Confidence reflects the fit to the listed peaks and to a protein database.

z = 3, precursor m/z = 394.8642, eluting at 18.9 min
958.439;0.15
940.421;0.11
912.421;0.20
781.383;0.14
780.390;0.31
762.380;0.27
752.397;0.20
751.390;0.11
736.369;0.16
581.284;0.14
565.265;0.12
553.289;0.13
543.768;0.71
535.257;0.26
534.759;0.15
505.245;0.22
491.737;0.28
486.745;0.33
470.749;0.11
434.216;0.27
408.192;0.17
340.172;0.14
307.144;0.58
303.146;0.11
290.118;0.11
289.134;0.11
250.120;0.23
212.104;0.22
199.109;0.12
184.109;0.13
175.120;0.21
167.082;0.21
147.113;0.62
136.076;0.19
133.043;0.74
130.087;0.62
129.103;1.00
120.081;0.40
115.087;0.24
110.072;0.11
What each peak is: 147.113 is y1 +K, 307.144 is y2 +C[Carbamidomethyl], 408.192 is y3 +T, 505.245 is y4 +P, 212.104 is b2 +PN, 129.103 is y1-H2O, 130.087 is y1-NH3, 289.134 is y2-H2O, 290.118 is y2-NH3, 184.109 is a2, 434.216 is internal-NYR, 581.284 is internal-NYRF, 120.081 is immonium F, 133.043 is immonium C(cam), 136.076 is immonium Y
Possible identities: {"PNYRFPTC[Carbamidomethyl]K": "secure"}
Error: +4.7 ppm; Explained intensity: 52%; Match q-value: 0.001; Species: Homo sapiens

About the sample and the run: The sample was obtained from Homo sapiens. Sample details: strain: 293T; material: cell lysate; genotype: FLAG-DDHD2 overexpression; treatment: oleic acid; extract: anti-FLAG immunoprecipitation. The enzyme used for digestion was trypsin. Spectra from Orbitrap Fusion Lumos, fragmentation method HCD.